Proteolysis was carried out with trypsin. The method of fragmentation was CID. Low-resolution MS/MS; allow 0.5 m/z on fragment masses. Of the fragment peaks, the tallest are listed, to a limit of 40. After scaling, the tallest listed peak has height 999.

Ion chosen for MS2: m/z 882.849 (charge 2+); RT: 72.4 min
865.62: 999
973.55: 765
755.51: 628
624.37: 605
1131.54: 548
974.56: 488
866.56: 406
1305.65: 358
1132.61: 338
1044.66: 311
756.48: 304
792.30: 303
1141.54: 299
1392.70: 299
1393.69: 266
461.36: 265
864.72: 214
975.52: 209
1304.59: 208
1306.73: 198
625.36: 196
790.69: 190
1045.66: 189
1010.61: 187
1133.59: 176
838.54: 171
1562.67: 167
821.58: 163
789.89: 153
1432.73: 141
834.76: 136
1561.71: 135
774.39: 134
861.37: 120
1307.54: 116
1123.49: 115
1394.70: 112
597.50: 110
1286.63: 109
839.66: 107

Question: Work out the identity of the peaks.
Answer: 461.36 y4; 624.37 y5; 755.51 y6; 973.55 y8; 1044.66 y9; 1131.54 y10; 1305.65 y11; 1392.70 y12; 789.89 y14^2; 792.30 b8; 1010.61 b10; 1141.54 b11; 1304.59 b12; 1432.73 b13; 1561.71 b14; 838.54 y15-H2O^2; 774.39 b8-H2O; 861.37 b9-H2O; 1123.49 b11-H2O; 1286.63 b12-H2O; 625.36 y5 13C; 756.48 y6 13C; 974.56 y8 13C; 1045.66 y9 13C; 1132.61 y10 13C; 1306.73 y11 13C; 1393.69 y12 13C

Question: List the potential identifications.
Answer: ADGESC(pam)SASMMYQEGK [probable, 90%]

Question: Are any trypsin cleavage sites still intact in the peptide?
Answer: No.

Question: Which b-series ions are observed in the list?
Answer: b8, b10, b11, b12, b13 and b14.